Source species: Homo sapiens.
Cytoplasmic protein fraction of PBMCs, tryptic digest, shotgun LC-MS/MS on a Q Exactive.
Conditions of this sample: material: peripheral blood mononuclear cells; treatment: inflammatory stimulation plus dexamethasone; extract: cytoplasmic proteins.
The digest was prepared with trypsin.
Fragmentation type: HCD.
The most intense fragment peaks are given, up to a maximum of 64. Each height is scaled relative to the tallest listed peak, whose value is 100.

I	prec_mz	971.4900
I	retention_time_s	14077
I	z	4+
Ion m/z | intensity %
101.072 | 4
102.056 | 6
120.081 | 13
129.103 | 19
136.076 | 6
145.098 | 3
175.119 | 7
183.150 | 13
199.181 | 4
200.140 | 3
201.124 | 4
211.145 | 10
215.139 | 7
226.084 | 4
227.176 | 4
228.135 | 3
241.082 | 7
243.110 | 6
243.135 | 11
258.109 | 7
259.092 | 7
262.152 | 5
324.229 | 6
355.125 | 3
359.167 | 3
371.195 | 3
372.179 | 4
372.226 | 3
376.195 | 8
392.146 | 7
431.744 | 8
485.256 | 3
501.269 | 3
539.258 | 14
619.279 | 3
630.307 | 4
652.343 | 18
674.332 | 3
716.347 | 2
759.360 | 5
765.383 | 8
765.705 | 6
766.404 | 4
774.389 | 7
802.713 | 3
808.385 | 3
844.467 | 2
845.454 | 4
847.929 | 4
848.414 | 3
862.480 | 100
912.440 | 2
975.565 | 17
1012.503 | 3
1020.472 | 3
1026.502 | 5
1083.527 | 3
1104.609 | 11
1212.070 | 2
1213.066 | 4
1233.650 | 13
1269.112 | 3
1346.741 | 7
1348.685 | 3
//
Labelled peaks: 175.12 -> y1, 262.15 -> y2, 376.20 -> y3, 539.26 -> y4, 652.34 -> y5, 862.48 -> y7, 431.74 -> y7(2+), 975.57 -> y8, 1104.61 -> y9, 1233.65 -> y10, 1346.74 -> y11, 372.23 -> b4, 501.27 -> b5, 630.31 -> b6, 759.36 -> b7, 1020.47 -> b9, 674.33 -> b12(2+), 774.39 -> b14(2+), 847.93 -> b15(2+), 912.44 -> b16(2+), 1026.50 -> b18(2+), 1083.53 -> b19(2+), 1212.07 -> b21(2+), 808.39 -> b21(3+), 359.17 -> y3-17, 844.47 -> y7-18, 845.45 -> y7-17, 716.35 -> b13-17(2+), 145.10 -> a2, 183.15 -> LP-28 internal, 199.18 -> LL-28 internal, 200.14 -> AK internal, 201.12 -> TV internal, 211.15 -> LP internal, 215.14 -> EL-28 internal, 227.18 -> LL internal, 228.14 -> LN internal, 241.08 -> EE-18 internal, 243.11 -> NQ internal, 243.14 -> EL internal, 258.11 -> QE internal, 259.09 -> EE internal, 324.23 -> LPI internal, 371.20 -> QEL internal, 372.18 -> LEE internal, 392.15 -> FED internal, 101.07 -> immonium Q, 102.06 -> immonium E, 120.08 -> immonium F, 136.08 -> immonium Y
Possible identities:
* TAKAEEEFNKAQTVFEDLNQELLEELPILYNSR with an M+1 precursor [50%]
* TAKAEEEFNKAQTVFEDLNQ[Deamidated]ELLEELPILYNSR [25%]
* TAKAEEEFNKAQTVFEDLN[Deamidated]QELLEELPILYNSR [10%]
Source protein: Bridging integrator 2 (BIN2, Q9UBW5)
Species: Homo sapiens
Observed mass: 3881.931 Da (M+1 peak)